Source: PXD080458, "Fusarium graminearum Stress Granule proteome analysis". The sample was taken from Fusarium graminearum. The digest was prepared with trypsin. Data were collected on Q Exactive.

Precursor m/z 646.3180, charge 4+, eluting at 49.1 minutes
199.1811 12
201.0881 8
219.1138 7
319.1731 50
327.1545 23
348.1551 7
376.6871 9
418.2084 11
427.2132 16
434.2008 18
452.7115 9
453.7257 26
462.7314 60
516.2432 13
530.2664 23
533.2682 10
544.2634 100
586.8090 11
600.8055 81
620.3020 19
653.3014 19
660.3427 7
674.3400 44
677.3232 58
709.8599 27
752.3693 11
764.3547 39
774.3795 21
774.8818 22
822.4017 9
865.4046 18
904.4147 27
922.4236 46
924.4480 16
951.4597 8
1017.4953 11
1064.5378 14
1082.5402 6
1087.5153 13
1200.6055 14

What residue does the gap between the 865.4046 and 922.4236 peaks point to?
Subtraction gives 57.0190, which matches the residue mass of glycine (G) (57.0215).

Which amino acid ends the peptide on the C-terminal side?
That is arginine (R).

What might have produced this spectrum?
- RTEEHVTAYLFAELGTSGSVDGSR: 99%

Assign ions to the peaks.
y3	319.1731
y4	434.2008
y5	533.2682
y6	620.3020
y7	677.3232
y8	764.3547
y9	865.4046
y10	922.4236
b4	516.2432
b5	653.3014
b5++	327.1545
b6	752.3693
b6++	376.6871
b7++	427.2132
b8	924.4480
b8++	462.7314
b9	1087.5153
b9++	544.2634
b10	1200.6055
b10++	600.8055
b11++	674.3400
b12++	709.8599
b13++	774.3795
y10-H2O	904.4147
y10-H2O++	452.7115
y11-H2O	1017.4953
b7-H2O++	418.2084
b8-H2O++	453.7257
b14-NH3++	822.4017
internal AE	201.0881
internal FA	219.1138
internal FAE	348.1551
b13++ iso1	774.8818

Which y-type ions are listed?
y3, y4, y5, y6, y7, y8, y9 and y10.

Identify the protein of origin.
Translation initiation factor IF2/IF5 domain-containing protein (FUG_LOCUS179050, A0A2H3GNT0, Gibberella zeae), residues 232 to 255.